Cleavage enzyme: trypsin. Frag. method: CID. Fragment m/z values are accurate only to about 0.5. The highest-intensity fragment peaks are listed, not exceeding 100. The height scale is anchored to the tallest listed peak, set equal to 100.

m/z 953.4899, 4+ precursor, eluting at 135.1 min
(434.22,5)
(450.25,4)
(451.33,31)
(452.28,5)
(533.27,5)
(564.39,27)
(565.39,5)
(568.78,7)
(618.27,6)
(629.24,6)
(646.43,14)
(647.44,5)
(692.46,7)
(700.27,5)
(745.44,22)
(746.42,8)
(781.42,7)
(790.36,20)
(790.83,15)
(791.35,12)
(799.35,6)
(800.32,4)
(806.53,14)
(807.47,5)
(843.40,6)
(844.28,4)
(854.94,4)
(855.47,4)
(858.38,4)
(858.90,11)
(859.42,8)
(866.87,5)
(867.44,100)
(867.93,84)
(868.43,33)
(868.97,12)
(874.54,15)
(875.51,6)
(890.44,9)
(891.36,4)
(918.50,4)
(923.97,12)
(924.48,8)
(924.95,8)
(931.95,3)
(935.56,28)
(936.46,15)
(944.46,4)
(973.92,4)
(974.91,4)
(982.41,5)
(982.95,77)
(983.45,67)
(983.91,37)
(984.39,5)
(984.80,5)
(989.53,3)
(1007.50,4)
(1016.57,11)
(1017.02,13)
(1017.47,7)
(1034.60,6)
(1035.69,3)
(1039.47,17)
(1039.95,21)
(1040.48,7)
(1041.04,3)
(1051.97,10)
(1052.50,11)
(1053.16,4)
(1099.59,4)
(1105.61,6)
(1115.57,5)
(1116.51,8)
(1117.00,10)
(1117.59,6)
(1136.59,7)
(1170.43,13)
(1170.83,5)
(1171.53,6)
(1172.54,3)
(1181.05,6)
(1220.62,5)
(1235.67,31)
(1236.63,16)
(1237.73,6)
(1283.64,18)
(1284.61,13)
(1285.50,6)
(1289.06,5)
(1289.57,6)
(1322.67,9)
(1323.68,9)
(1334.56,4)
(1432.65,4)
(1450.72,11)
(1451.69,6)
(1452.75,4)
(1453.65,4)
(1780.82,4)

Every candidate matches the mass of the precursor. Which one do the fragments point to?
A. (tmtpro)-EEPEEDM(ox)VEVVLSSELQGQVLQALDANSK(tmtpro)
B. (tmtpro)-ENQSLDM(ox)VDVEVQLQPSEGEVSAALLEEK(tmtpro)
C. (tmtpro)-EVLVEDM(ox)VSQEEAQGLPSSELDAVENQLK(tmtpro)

C, sequence (tmtpro)-EVLVEDM(ox)VSQEEAQGLPSSELDAVENQLK(tmtpro). Matched ions (b and y): 4 for A, 8 for B and 25 for C.

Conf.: 99%
Fragment assignments: 451.33 -> y1, 564.39 -> y2, 692.46 -> y3, 806.53 -> y4, 935.56 -> y5, 1034.60 -> y6, 1105.61 -> y7, 1220.62 -> y8, 867.44 -> y13²⁺, 923.97 -> y14²⁺, 1017.02 -> y16²⁺, 1052.50 -> y17²⁺, 1117.00 -> y18²⁺, 1181.05 -> y19²⁺, 533.27 -> b2, 646.43 -> b3, 745.44 -> b4, 874.54 -> b5, 989.53 -> b6, 1136.59 -> b7, 1235.67 -> b8, 1322.67 -> b9, 1450.72 -> b10, 790.36 -> b11²⁺, 890.44 -> b13²⁺, 982.95 -> b15²⁺, 1039.95 -> b16²⁺, 918.50 -> y5-NH3, 452.28 -> y1 isotope, 565.39 -> y2 isotope, 647.44 -> b3 isotope, 746.42 -> b4 isotope, 807.47 -> y4 isotope, 875.51 -> b5 isotope, 936.46 -> y5 isotope, 1035.69 -> y6 isotope, 1236.63 -> b8 isotope, 1323.68 -> b9 isotope, 1451.69 -> b10 isotope